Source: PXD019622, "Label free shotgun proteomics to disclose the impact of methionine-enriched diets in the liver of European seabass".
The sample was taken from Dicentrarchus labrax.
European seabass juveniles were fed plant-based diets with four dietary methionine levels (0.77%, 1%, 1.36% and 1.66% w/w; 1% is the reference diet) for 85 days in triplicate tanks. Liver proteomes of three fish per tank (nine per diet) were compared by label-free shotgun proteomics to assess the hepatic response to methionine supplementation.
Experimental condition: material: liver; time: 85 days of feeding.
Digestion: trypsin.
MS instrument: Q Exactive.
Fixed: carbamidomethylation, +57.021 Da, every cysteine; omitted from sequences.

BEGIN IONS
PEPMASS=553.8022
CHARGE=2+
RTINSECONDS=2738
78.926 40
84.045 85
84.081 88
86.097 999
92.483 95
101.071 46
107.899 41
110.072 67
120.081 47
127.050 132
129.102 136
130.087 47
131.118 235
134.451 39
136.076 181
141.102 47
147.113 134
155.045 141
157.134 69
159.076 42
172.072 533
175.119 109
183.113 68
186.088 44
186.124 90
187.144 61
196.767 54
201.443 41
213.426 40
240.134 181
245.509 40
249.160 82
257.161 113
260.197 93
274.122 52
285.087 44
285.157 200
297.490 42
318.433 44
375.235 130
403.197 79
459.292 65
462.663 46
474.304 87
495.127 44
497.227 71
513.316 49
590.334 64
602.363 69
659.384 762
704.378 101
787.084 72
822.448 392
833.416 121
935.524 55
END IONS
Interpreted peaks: 175.119: y1 +R, 375.235: y3 +TV, 474.304: y4 +V, 602.363: y5 +Q, 659.384: y6 +G, 822.448: y7 +Y, 935.524: y8 +L, 172.072: b2 +GN, 285.157: b3 +L, 833.416: b8, 155.045: b2-NH3, 257.161: a3, 186.088: int GQ, 84.045: Imm-Q-NH3, 86.097: Imm-L/I, 101.071: Imm-Q, 136.076: Imm-Y
What it could be:
1) GNLYGQVTVR (99%)
Mods: none | Bond coverage: 8 of 9 | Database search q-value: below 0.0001 | Organism: Dicentrarchus labrax | Stretches of unproven order: G1-N2